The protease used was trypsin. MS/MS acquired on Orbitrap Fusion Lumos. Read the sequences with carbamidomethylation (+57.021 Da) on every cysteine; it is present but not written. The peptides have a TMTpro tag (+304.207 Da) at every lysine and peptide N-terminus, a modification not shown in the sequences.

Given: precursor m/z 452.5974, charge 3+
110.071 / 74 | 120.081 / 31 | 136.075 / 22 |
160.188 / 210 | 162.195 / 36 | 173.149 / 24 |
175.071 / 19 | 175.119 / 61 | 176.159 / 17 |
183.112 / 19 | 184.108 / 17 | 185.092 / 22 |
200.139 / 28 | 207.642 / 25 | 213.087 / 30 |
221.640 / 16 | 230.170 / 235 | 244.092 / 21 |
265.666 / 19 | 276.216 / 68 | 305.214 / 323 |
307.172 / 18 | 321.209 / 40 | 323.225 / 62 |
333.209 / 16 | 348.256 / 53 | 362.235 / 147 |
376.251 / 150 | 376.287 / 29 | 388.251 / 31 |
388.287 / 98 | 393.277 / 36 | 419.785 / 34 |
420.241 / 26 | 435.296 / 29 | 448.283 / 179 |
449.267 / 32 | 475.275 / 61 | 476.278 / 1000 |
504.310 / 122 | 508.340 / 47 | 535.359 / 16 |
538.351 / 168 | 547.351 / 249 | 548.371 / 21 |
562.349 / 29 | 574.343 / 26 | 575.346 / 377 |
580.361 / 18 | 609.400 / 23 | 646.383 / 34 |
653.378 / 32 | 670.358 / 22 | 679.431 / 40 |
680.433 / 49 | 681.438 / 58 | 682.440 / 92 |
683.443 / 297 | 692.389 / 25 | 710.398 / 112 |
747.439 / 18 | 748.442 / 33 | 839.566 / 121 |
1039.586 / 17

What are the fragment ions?
538.351 (y2 +SK); 653.378 (y3 +D); 710.398 (y4 +G); 362.235 (b1 +G); 476.278 (b2 +N); 575.346 (b3 +V); 646.383 (b4 +A); 692.389 (y4-H2O); 448.283 (a2); 547.351 (a3); 244.092 (internal AGD); 305.214 (tag ion)

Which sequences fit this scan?
GNVAGDSK [0.99]

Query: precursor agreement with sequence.
Error in ppm: +0.1 (calculated m/z 452.5973).